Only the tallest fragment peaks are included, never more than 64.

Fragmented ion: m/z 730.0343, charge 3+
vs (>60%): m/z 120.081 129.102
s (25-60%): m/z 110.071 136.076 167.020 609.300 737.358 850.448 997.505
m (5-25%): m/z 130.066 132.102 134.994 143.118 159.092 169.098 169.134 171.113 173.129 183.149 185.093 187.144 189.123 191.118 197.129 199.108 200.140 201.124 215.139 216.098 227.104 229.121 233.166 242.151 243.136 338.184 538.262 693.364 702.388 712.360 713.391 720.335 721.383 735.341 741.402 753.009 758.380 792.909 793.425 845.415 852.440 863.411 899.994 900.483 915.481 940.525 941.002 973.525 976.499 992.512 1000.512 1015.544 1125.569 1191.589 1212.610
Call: AFKQMEQISQFLQAAERY
Conf.: 99%
Mods: none
Theoretical neutral mass: 2187.0783 Da
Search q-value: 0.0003
Protein: Transgelin-2 (TAGLN2, P37802)
Location: 86-103
Species: Homo sapiens
Neutral mass: 2187.081 Da
Stretches of unproven order: A1-E6, A15-E16, R17-Y18
Fragment ions:
120.081 → imm(F)
737.358 → y6
136.076 → imm(Y)
609.300 → y5
850.448 → y7
997.505 → y8
538.262 → y4
863.411 → b7
201.124 → internal-IS
1212.610 → y10
173.129 → internal-IS-CO
1125.569 → y9
191.118 → a2
976.499 → b8
216.098 → internal-SQ
720.335 → y6-NH3
242.151 → internal-QI
338.184 → y2
735.341 → b6
1191.589 → b10
852.440 → b15-H2O++

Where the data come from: The study's record names Escherichia coli and Homo sapiens. Sample details: strain: A549; material: cells. Prep note: protease digestion skipped. Precursors were fragmented using HCD; instrument: Orbitrap Exploris 480.